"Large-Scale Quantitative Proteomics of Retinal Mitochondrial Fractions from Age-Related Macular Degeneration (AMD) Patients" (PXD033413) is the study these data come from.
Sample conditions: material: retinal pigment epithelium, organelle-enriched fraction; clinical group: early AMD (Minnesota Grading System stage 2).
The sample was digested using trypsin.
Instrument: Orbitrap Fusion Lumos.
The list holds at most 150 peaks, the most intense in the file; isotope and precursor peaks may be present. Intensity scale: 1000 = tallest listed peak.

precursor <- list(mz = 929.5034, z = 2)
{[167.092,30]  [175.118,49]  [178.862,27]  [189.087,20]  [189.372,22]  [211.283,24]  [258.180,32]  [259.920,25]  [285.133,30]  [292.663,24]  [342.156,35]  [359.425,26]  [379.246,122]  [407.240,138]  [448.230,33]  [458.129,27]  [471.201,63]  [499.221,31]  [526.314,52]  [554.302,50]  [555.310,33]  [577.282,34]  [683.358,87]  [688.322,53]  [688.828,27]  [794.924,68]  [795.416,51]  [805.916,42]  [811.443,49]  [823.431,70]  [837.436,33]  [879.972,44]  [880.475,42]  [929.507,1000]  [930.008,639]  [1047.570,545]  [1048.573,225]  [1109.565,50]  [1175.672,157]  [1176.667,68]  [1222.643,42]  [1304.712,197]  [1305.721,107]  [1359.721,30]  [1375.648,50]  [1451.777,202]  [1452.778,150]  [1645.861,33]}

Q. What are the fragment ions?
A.
175.118  y1+
285.133  int HF
342.156  int GHF
379.246  a4+
407.240  b4+
448.230  y3+
471.201  int GHFE
526.314  a5+
554.302  b5+
555.310  b5+ 13C
577.282  y4+
683.358  b6+
794.924  y12++
811.443  b7+
823.431  y13++
837.436  y6+
879.972  y14++
880.475  y14++ 13C
929.507  p++
930.008  p++ 13C
1047.570  y8+
1048.573  y8+ 13C
1175.672  y9+
1176.667  y9+ 13C
1304.712  y10+
1305.721  y10+ 13C
1451.777  y11+
1452.778  y11+ 13C
1645.861  y13+

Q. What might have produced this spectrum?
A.
- VLGHFEKPLFLELC[+57.0215]R	99%